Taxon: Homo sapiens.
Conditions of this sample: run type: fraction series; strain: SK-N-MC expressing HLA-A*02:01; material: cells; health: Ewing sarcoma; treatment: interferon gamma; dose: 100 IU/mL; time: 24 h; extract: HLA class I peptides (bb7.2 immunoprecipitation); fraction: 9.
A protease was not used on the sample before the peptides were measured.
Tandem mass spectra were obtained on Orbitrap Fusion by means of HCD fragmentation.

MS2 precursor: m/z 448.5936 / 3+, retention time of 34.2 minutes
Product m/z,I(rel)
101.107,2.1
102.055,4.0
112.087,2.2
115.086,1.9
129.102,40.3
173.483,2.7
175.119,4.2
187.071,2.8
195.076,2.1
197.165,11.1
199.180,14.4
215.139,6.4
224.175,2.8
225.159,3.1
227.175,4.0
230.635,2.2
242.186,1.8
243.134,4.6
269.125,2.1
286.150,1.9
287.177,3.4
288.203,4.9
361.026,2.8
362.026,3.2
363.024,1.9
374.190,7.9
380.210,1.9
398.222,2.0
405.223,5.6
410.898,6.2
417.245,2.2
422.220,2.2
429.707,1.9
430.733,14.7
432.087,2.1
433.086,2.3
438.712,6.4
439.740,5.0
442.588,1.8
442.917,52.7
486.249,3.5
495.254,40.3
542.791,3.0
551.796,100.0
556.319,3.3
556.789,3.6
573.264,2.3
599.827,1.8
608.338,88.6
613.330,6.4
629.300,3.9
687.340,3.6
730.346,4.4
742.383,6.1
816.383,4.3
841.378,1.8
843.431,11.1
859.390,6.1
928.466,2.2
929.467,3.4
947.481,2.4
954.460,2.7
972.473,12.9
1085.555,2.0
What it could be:
  KLIETGERERL	high
Mods: none; Precursor mass error: +1.6 ppm; Bond coverage: 8 of 10
Peak annotations: a1 101.107 | immonium E 102.055 | immonium R-NH3 112.087 | int(GE) 187.071 | int(LI-CO) 199.180 | int(IE-CO) 215.139 | b2-H2O 224.175 | b2-NH3 225.159 | int(LI) 227.175 | b2 242.186 | int(IE) 243.134 | int(ER) 286.150 | y4++ 287.177 | y2 288.203 | y6++ 380.210 | y3 417.245 | y7-NH3++ 422.220 | y7++ 430.733 | parent-H2O+++ 442.588 | parent-NH3+++ 442.917 | y8-H2O++ 486.249 | y8++ 495.254 | y9-H2O++ 542.791 | y9++ 551.796 | y4-NH3 556.319 | y10-NH3++ 599.827 | y10++ 608.338 | y6-NH3 742.383 | y7-NH3 843.431 | y8-NH3 972.473 | y9-NH3 1085.555